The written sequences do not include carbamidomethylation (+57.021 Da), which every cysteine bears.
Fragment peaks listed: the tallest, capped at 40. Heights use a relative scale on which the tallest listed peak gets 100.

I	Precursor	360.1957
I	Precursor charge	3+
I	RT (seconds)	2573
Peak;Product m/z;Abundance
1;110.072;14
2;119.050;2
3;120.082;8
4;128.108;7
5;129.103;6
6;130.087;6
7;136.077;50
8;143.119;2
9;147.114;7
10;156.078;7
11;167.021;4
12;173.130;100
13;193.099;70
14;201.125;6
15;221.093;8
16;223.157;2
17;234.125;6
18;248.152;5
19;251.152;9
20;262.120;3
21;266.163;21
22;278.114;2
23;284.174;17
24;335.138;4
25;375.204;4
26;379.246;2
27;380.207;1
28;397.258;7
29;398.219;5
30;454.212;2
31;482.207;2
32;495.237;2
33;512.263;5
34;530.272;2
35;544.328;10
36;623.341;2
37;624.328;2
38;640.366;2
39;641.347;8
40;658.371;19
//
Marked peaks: 173.130 (a(2)), 193.099 (GY-CO internal), 136.077 (immonium Y), 266.163 (y(2)-H2O), 658.371 (y(5)), 284.174 (y(2)), 110.072 (immonium H), 544.328 (y(4)), 251.152 (IH internal), 641.347 (y(5)-NH3), 120.082 (immonium F), 221.093 (GY internal), 147.114 (y(1)), 397.258 (y(3)), 201.125 (b(2)), 129.103 (y(1)-H2O), 130.087 (y(1)-NH3), 234.125 (NF-CO internal), 512.263 (NFIH internal), 398.219 (FIH internal), 375.204 (NFI internal), 335.138 (GYN internal), 262.120 (NF internal), 482.207 (GYNF internal), 278.114 (YN internal), 223.157 (IH-CO internal), 379.246 (y(3)-H2O)
Rank 1: SLGYNFIHK, 99%
Theoretical neutral mass: 1077.5607 Da | Bond coverage: 6 of 8 | Protein: Ras-specific guanine nucleotide-releasing factor RalGPS2 (RALGPS2, Q86X27) | Residues: 343-351 | Observed mass: 1077.565 Da | Order not fixed by the main ion series: S1-L2, G3-Y4

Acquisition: This one is from Homo sapiens. The fragments were produced by HCD.